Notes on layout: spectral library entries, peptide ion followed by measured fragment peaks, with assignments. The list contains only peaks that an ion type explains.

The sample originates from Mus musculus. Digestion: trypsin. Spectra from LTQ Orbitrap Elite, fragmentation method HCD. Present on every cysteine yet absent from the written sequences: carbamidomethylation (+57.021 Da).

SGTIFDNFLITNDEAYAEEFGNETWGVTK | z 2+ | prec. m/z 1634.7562
120.081 8 F immonium
129.102 9 y1-18
147.112 10 y1
228.098 15 b3-18
230.149 11 y2-18
246.108 30 b3
248.160 52 y2
262.118 17 int(NF)
331.197 9 a4
341.182 38 b4-18
347.228 13 y3
359.193 22 b4
375.203 18 int(NFL)
377.145 39 int(FDN)
404.250 100 y4
488.254 18 b5-18
490.226 22 int(IFDN)
506.261 14 b5
524.213 26 int(FDNF)
590.330 83 y5
603.283 34 b6-18
621.285 24 b6
691.376 62 y6
717.319 30 b7-18
718.305 78 b7-17
735.326 15 b7
820.412 38 y7
854.407 10 a8
864.388 69 b8-18
865.375 92 b8-17
882.398 81 b8
934.458 27 y8
967.482 16 a9
977.470 57 b9-18
978.461 67 b9-17
991.481 99 y9
995.479 54 b9
1090.552 28 b10-18
1091.540 30 b10-17
1108.563 31 b10
1138.550 88 y10
1191.591 11 b11-18
1209.603 9 b11
1210.608 9 b11 M+1
1249.574 14 y11-18
1250.562 12 y11-17
1267.588 65 y11
1396.632 58 y12
1467.669 93 y13
1630.730 48 y14
1701.767 41 y15
1813.800 8 y16-17
1830.810 20 y16
1945.835 15 y17
Match probability: 0.99

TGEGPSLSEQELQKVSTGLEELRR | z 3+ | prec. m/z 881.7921
127.087 2 int(GP-28)
131.081 7 a2
155.081 4 int(GP)
157.097 3 int(PS-28)
159.076 20 b2
167.081 3 int(PS-18)
175.119 15 y1
185.090 5 int(PS)
187.071 9 int(GE)
224.102 6 int(GPS-18)
242.113 8 int(GPS)
244.092 9 int(GEG)
288.119 8 b3
327.130 6 b4-18
345.141 5 b4
511.211 3 b6-18
530.793 9 y9^2+
624.300 10 b7-18
644.380 4 y11^2+
708.405 4 y12^2+
764.940 9 y13^2+
786.086 35 y21^3+
829.101 5 y22^3+
829.451 19 y14^2+
848.109 8 y23^3+
875.774 9 p-18^3+
876.122 18 p-17^3+
893.492 16 y15^2+
949.507 5 y16-17^2+
958.018 20 y16^2+
992.518 8 y17-18^2+
993.015 11 y17-17^2+
1001.529 100 y17^2+
1049.561 8 y18-17^2+
1058.070 28 y18^2+
1093.093 6 y19-17^2+
1101.592 28 y19^2+
1150.113 41 y20^2+
1170.108 8 y21-17^2+
1178.620 28 y21^2+
1179.125 45 y21^2+ M+1
1243.134 5 y22^2+
Match probability: 0.99

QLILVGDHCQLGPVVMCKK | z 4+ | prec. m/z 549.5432
129.102 52 y1-18
147.112 20 y1
169.133 35 int(PV-28)
197.128 46 int(PV)
199.180 41 int(LI-28)
214.155 38 a2
224.139 14 b2-18
227.175 30 int(LI)
242.150 25 b2
275.207 18 y2
289.133 18 int(CK)
292.078 11 int(MC)
333.177 17 y5^2+
338.208 32 b3-17
431.237 59 y7^2+
435.237 27 y3
450.306 12 b4-18
451.293 15 b4-17
459.747 25 y8^2+
516.286 28 y9^2+
543.597 17 y14^3+
543.931 26 y14^3+ M+1
545.039 46 p-18^4+
545.291 54 p-17^4+
566.279 73 y4
573.790 57 b10-18^2+
576.618 20 y15^3+
576.952 25 y15^3+ M+1
614.315 18 y16^3+
630.336 14 b11-18^2+
639.334 12 b11^2+
658.843 81 b12-18^2+
665.347 100 y5
732.388 16 p^3+
764.415 36 y6
786.374 19 y13^2+
814.888 28 y14^2+
815.391 33 y14^2+ M+1
861.467 58 y7
864.425 28 y15^2+
918.489 38 y8
920.965 14 y16^2+
921.467 21 y16^2+ M+1
Match probability: 0.99

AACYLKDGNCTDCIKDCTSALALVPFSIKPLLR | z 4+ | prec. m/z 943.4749
120.080 2 F immonium
133.042 2 C(cam) immonium
136.075 2 Y immonium
175.118 4 y1
185.128 3 int(AL)
201.122 2 int(SI)
303.111 7 b3
332.158 3 int(PFS)
413.781 3 y7^2+
466.176 4 b4
487.313 3 y8^2+
498.339 7 y4
526.835 2 y9-18^2+
535.839 48 y9^2+
579.259 5 b5
585.374 6 y10^2+
626.432 7 y5
707.358 2 b6
739.519 4 y6
822.382 4 b7
826.548 9 y7
830.359 3 b22^3+
973.617 7 y8
993.445 2 b9
1070.671 100 y9
1073.942 3 b18^2+
1108.450 4 b19-18^2+
1143.969 3 b20-18^2+
1144.476 5 b20-18^2+ M+1
1152.973 26 b20^2+
1169.739 7 y10
1209.512 7 b21^2+
1236.523 5 b11-18
1245.030 15 b22^2+
1282.827 2 y11
1351.120 4 b24^2+
1642.677 4 b14
Match probability: 0.99

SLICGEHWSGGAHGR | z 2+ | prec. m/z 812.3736
133.042 11 C(cam) immonium
173.127 52 a2
175.118 31 y1
201.122 62 b2
218.057 7 int(CG)
232.139 35 y2
246.126 6 int(IC-28)
274.120 13 int(IC)
314.205 17 b3
324.139 7 int(HW)
347.098 21 int(CGE)
352.170 5 y3-17
369.196 15 y3
440.235 6 y4
474.231 6 b4
482.723 29 y9^2+
497.254 7 y5
554.274 37 y6
575.756 16 y11^2+
623.287 6 y7-18
624.283 11 y7-17
641.303 100 y7
646.761 11 y12-18^2+
647.259 12 y12-17^2+
655.767 68 y12^2+
660.299 5 b6
703.304 6 y13-18^2+
712.307 48 y13^2+
769.354 25 a7
797.351 25 b7
803.362 14 p-18^2+
803.864 26 p-17^2+
810.354 8 y8-17
827.378 88 y8
946.419 10 y9-18
955.441 10 a8
964.435 63 y9
983.418 10 b8
1070.458 7 b9
1093.468 8 y10
1150.492 48 y11
1255.533 7 b12
1292.542 7 y12-18
1293.512 8 y12-17
1310.517 55 y12
1392.600 8 b13
1423.602 12 y13
Match probability: 0.99